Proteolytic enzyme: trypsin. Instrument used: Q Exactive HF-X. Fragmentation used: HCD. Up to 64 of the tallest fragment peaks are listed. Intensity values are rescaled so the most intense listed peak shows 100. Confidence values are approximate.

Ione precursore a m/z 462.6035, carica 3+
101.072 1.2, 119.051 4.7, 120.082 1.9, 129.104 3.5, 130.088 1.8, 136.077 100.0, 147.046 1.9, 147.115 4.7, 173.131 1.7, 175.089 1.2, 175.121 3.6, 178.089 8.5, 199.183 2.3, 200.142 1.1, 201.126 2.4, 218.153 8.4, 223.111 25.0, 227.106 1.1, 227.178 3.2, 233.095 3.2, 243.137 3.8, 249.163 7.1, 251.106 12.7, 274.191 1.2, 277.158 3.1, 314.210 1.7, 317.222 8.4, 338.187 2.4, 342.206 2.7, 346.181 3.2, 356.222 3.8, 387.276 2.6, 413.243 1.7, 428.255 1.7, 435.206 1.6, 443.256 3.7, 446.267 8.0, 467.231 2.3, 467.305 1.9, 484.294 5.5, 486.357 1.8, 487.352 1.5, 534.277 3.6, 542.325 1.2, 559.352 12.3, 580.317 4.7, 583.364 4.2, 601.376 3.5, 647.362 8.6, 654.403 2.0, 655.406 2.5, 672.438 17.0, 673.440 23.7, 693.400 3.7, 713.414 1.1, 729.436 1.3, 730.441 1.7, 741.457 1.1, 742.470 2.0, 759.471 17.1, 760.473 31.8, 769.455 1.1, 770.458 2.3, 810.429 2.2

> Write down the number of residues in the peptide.
Its length is 11 residues.

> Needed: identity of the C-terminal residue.
Arginine (R)

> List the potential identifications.
KQPLPEILEYR [0.99]

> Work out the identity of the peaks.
{"101.07": "imm(Q)", "120.08": "b2-18(2+)", "136.08": "imm(Y)", "175.12": "y1", "338.19": "y2", "356.22": "internal EIL", "467.23": "y3", "467.31": "b4", "580.32": "y4", "693.40": "b6"}
Probable second peptide in the scan: YSLLEVAK, 2+, precursor 461.77. Ions: y1 147.12, y2 218.15, b2 251.11, y3 317.22, y4 446.27, y5 559.35, y6 672.44, y7 759.47